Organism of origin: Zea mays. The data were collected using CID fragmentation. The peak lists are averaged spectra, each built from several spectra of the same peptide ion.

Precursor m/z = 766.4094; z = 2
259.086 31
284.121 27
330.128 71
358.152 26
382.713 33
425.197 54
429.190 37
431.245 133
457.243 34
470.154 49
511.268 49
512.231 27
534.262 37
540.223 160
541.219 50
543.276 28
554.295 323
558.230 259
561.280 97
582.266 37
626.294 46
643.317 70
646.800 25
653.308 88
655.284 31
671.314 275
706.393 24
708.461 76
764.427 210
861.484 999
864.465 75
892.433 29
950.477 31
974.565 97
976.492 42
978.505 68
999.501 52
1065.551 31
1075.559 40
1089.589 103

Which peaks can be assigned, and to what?
  259.086 b2
  330.128 b3
  382.713 y7++
  425.197 b4-H2O
  429.190 EALD internal
  431.245 y8++
  457.243 y4
  540.223 b5-H2O
  541.219 b5-H2O iso1
  554.295 y5
  558.230 b5
  643.317 a6
  653.308 b6-H2O
  671.314 b6
  764.427 y7
  861.484 y8
  974.565 y9
  978.505 b9
  1075.559 b10
  1089.589 y10

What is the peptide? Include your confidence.
EEALDLPPLPPQGR [very high]